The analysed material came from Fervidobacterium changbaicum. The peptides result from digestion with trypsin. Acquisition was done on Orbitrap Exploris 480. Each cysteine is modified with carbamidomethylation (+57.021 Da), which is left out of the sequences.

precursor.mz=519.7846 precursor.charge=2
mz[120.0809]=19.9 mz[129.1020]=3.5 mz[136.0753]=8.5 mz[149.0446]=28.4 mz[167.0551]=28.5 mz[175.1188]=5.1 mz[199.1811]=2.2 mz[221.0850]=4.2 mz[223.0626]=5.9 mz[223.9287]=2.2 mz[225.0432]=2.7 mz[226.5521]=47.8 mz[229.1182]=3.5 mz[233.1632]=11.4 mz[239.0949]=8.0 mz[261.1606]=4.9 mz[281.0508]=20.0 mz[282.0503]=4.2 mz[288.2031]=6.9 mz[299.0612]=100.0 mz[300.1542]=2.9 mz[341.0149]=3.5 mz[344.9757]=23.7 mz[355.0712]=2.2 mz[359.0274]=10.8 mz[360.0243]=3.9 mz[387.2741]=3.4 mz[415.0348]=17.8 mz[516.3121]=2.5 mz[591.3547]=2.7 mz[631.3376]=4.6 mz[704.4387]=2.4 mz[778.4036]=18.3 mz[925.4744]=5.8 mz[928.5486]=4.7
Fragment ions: 175.1188 [y1+]; 288.2031 [y2+]; 387.2741 [y3+]; 631.3376 [y5+]; 778.4036 [y6+]; 925.4744 [y7+]; 261.1606 [b2+]; 233.1632 [a2+]; 120.0809 [imm F]
Assignment: IFFEDVLR
Estimated confidence: tentative
Other possibilities: LFFEDVLR, tentative
The I/L forms fit the peaks equally well.
Neutral mass: 1037.555 Da